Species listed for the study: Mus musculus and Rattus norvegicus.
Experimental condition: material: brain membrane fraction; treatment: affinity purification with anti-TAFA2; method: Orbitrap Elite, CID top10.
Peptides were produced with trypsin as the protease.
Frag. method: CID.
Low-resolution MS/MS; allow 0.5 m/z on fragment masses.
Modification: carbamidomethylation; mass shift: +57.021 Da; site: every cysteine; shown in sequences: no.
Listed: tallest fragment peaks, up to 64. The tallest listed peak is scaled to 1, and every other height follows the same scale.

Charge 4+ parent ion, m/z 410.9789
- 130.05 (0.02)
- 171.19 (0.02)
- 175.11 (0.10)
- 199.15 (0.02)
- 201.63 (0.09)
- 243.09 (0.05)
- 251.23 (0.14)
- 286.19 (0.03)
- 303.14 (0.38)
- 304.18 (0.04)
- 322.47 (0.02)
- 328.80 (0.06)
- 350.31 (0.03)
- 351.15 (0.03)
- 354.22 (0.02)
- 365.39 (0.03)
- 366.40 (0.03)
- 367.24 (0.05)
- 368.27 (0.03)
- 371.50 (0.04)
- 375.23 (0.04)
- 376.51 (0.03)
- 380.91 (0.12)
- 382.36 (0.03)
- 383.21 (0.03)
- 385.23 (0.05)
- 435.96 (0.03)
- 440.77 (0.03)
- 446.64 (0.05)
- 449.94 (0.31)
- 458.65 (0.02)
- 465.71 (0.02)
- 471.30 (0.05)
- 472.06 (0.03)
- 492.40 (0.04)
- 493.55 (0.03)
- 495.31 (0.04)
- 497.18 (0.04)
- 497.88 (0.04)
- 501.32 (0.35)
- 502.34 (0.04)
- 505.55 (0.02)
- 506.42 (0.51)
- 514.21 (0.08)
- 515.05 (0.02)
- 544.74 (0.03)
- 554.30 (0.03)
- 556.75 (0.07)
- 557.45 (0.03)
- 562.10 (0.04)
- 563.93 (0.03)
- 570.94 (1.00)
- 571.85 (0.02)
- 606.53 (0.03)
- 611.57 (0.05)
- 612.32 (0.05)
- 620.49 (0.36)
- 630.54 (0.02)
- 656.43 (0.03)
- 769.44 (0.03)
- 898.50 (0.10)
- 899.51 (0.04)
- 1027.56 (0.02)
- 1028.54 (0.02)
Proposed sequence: IRQEEIEIEVVQR
Estimated confidence: near certain
Modifications: none | Formula: C70H121N21O24 | Calculated mass: 1639.8893 Da | Precursor mass error: -1.7 ppm | Intensity explained: 67% | Bond coverage: 8 of 12 | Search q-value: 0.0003 | Order not shown by the fragments: I1-E5
Assignments:
- 130.05 (0.02) <?>
- 171.19 (0.02) <?>
- 175.11 (0.10) <y1>
- 199.15 (0.02) <?>
- 201.63 (0.09) <y3^2>
- 243.09 (0.05) <?>
- 251.23 (0.14) <y4^2>
- 286.19 (0.03) <y2-NH3>
- 303.14 (0.38) <y2>
- 304.18 (0.04) <?>
- 322.47 (0.02) <?>
- 328.80 (0.06) <?>
- 350.31 (0.03) <?>
- 351.15 (0.03) <?>
- 354.22 (0.02) <?>
- 365.39 (0.03) <?>
- 366.40 (0.03) <?>
- 367.24 (0.05) <?>
- 368.27 (0.03) <?>
- 371.50 (0.04) <?>
- 375.23 (0.04) <?>
- 376.51 (0.03) <?>
- 380.91 (0.12) <?>
- 382.36 (0.03) <?>
- 383.21 (0.03) <?>
- 385.23 (0.05) <?>
- 435.96 (0.03) <?>
- 440.77 (0.03) <?>
- 446.64 (0.05) <?>
- 449.94 (0.31) <b7^2>
- 458.65 (0.02) <?>
- 465.71 (0.02) <?>
- 471.30 (0.05) <?>
- 472.06 (0.03) <?>
- 492.40 (0.04) <?>
- 493.55 (0.03) <?>
- 495.31 (0.04) <?>
- 497.18 (0.04) <?>
- 497.88 (0.04) <?>
- 501.32 (0.35) <y4>
- 502.34 (0.04) <y4 13C>
- 505.55 (0.02) <?>
- 506.42 (0.51) <b8^2>
- 514.21 (0.08) <?>
- 515.05 (0.02) <?>
- 544.74 (0.03) <?>
- 554.30 (0.03) <?>
- 556.75 (0.07) <?>
- 557.45 (0.03) <?>
- 562.10 (0.04) <?>
- 563.93 (0.03) <?>
- 570.94 (1.00) <b9^2>
- 571.85 (0.02) <?>
- 606.53 (0.03) <?>
- 611.57 (0.05) <?>
- 612.32 (0.05) <?>
- 620.49 (0.36) <b10^2>
- 630.54 (0.02) <?>
- 656.43 (0.03) <b5>
- 769.44 (0.03) <b6>
- 898.50 (0.10) <b7>
- 899.51 (0.04) <b7 13C>
- 1027.56 (0.02) <?>
- 1028.54 (0.02) <?>